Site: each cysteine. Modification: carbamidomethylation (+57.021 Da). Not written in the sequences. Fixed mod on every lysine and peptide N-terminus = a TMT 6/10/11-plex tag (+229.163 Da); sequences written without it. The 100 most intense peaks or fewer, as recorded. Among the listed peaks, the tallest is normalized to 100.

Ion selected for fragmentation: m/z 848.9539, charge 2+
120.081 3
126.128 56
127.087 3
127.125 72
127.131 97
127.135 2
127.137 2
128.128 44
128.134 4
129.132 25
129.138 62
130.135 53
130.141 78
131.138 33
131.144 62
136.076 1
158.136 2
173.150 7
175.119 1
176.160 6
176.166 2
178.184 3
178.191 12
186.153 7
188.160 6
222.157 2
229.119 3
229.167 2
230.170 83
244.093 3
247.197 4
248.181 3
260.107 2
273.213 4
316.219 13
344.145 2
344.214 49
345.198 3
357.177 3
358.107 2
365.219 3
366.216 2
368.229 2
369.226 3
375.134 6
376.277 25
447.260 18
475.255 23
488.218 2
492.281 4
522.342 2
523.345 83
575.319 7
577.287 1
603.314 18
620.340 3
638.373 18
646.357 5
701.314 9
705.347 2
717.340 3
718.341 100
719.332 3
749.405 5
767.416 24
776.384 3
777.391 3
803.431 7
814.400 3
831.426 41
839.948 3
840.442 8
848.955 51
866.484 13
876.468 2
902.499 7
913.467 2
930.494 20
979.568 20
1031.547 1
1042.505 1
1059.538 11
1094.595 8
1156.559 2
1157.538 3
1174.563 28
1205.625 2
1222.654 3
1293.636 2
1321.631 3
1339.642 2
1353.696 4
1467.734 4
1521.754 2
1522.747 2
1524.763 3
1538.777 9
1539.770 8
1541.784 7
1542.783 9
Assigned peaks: 376.277 [y(1) +K], 523.345 [y(2) +F], 638.373 [y(3) +D], 767.416 [y(4) +E], 866.484 [y(5) +V], 979.568 [y(6) +L], 1094.595 [y(7) +D], 1222.654 [y(8) +Q], 1353.696 [y(9) +M], 344.214 [b(1) +N], 475.255 [b(2) +M], 603.314 [b(3) +Q], 718.341 [b(4) +D], 831.426 [b(5) +L], 930.494 [b(6) +V], 1059.538 [b(7) +E], 1174.563 [b(8) +D], 1321.631 [b(9) +F], 749.405 [y(4)-H2O], 1205.625 [y(8)-NH3], 701.314 [b(4)-NH3], 814.400 [b(5)-NH3], 913.467 [b(6)-NH3], 1042.505 [b(7)-NH3], 1156.559 [b(8)-H2O], 1157.538 [b(8)-NH3], 316.219 [a(1)], 447.260 [a(2)], 575.319 [a(3)], 803.431 [a(5)], 902.499 [a(6)], 1031.547 [a(7)], 1293.636 [a(9)], 839.948 [precursor-H2O^2], 840.442 [precursor-NH3^2], 848.955 [precursor^2], 229.119 [DL internal], 244.093 [QD internal], 260.107 [MQ internal], 344.145 [VED internal], 357.177 [QDL internal], 375.134 [MQD internal], 488.218 [MQDL internal], 120.081 [F immonium], 230.170 [intact tag], 126.128 [reporter], 127.125 [reporter], 127.131 [reporter], 127.135 [reporter], 127.137 [reporter], 128.128 [reporter], 128.134 [reporter], 129.132 [reporter], 129.138 [reporter], 130.135 [reporter], 130.141 [reporter], 131.138 [reporter], 131.144 [reporter]
Call: NMQDLVEDFK - 99%
PTMs: only the fixed ones | Calculated mass: 1695.8908 Da | Mass error: +1.5 ppm | Intensity explained: 89% | Bonds covered: 9 of 9 | From protein: Keratin, type II cytoskeletal 5 (KRT5, P13647) | Position in protein: 246-255 | Measured neutral mass: 1695.893 Da | Order taken from the database: none

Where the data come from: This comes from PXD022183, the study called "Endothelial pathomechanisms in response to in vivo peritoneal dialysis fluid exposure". The material is from Homo sapiens. Cleavage enzyme: trypsin. Recorded with HCD fragmentation (instrument: Q Exactive).